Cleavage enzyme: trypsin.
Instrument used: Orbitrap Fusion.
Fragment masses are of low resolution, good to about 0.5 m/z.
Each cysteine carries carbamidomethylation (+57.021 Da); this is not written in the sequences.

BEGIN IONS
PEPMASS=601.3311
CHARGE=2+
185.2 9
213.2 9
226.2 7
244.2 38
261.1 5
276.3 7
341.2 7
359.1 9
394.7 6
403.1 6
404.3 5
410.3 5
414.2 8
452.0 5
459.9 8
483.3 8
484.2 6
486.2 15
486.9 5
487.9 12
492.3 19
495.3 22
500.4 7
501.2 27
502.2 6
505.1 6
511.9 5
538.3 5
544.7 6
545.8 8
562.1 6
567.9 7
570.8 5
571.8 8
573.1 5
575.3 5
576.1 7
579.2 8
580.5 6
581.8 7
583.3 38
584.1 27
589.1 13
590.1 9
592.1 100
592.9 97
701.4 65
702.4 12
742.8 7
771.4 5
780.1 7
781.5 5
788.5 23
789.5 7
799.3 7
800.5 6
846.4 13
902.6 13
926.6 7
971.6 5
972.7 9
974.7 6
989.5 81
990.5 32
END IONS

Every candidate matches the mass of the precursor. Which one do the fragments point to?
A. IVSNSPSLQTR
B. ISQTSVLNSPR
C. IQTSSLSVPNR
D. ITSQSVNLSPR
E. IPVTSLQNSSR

Result: A, IVSNSPSLQTR.

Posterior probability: 99%
Labelled peaks:
mz,ion
185.2,a2
213.2,b2
276.3,y2
394.7,y7(2+)
414.2,b4
483.3,b5-H2O
486.2,y9-H2O(2+)
495.3,y9(2+)
501.2,b5
502.2,b5+i
592.1,prec-H2O(2+)
701.4,y6
702.4,y6+i
771.4,y7-NH3
781.5,b8-NH3
788.5,y7
789.5,y7+i
902.6,y8
926.6,b9
971.6,y9-H2O
989.5,y9
990.5,y9+i